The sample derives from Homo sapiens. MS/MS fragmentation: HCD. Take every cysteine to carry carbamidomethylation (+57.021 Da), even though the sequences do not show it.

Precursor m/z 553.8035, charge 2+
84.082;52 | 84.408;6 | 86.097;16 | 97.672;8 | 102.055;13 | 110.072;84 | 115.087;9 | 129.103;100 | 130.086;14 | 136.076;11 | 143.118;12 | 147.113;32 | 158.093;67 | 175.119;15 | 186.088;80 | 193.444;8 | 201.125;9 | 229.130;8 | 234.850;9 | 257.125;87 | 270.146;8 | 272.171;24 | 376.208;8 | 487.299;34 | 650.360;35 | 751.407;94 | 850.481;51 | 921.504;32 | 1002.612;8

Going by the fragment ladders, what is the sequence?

Since the precursor at m/z 553.8035 has charge 2+, its neutral mass is 1105.592 Da.

The y ladder begins at 19.018 (water plus a proton) and is read from the C-terminus:
y1 175.119: +156.101 = R
y2 272.171: +97.052 = P
y4 487.299: +215.128 = possibly K + S (order not shown)
y5 650.360: +163.061 = Y
y6 751.407: +101.047 = T
y7 850.481: +99.074 = V
y8 921.504: +71.023 = A
Step from the final y ion to the whole peptide (MH+): 185.10 = possibly A + N, or G + Q (order not shown)

b ions read from the N-terminal end; the starting point is a proton (1.007):
b2 186.088: +185.081 = possibly A + N, or G + Q (order not shown)
b3 257.125: +71.037 = A

Partial sequence: <185.081>AVTY<215.128>PR.

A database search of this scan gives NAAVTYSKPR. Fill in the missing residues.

The gap of 185.081 is NA, calculated 185.080.
The gap of 215.128 is SK, calculated 215.127.
Peptide mass: 1105.588 Da (calculated).

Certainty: firm, 99%
Peak identities: 84.082 is Imm-K-NH3, 136.076 is Imm-Y, 158.093 is a2, 175.119 is y1, 186.088 is b2, 201.125 is int. VT, 229.130 is a3, 257.125 is b3, 272.171 is y2, 376.208 is y6++, 487.299 is y4, 650.360 is y5, 751.407 is y6, 850.481 is y7, 921.504 is y8